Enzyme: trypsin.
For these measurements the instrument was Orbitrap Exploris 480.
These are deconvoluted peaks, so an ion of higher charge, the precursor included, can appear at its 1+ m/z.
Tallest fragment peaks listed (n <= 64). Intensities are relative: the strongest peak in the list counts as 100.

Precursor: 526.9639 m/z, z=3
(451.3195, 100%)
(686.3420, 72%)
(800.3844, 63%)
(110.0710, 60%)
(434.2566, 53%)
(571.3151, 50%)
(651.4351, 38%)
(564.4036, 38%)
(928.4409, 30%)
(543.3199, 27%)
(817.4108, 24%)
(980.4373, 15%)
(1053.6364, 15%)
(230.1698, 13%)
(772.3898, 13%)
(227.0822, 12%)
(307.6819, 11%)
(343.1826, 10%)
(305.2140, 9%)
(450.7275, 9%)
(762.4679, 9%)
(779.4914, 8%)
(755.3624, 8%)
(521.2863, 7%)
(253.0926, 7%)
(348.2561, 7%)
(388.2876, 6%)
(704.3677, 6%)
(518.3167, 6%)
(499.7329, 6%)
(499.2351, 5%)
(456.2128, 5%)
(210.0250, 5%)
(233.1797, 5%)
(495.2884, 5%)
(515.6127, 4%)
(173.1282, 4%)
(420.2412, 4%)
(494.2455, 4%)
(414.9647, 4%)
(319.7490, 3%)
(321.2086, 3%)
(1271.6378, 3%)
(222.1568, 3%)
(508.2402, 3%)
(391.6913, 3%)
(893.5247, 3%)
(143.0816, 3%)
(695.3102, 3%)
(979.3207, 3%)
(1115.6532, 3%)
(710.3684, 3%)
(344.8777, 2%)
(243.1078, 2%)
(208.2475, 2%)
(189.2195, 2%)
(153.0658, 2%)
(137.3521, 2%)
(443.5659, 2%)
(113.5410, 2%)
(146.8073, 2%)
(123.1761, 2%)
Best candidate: [TMTpro]-EHDNQSIK[TMTpro] - confident, 99%
Modifications: a TMTpro tag on the N-terminus and a TMTpro tag on K8; Molecular formula: C55[13C]14H113N15[15N]4O22; Precursor error: +2.5 ppm; Intensity explained: 73%; Backbone bonds with an ion: 7 of 7; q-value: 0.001; Observed mass: 1577.870 Da
Peaks accounted for: 110.07 (imm(H)); 243.11 (NQ internal); 253.09 (HD internal); 305.21 (intact tag); 391.69 (b4-H2O++); 434.26 (b1+); 451.32 (y1+); 456.21 (b5-NH3++); 499.24 (b6-H2O++); 499.73 (b6-NH3++); 508.24 (b6++); 521.29 (p-NH3+++); 543.32 (a2+); 564.40 (y2+); 571.32 (b2+); 651.44 (y3+); 686.34 (b3+); 762.47 (y4-NH3+); 772.39 (a4+); 779.49 (y4+); 800.38 (b4+); 928.44 (b5+)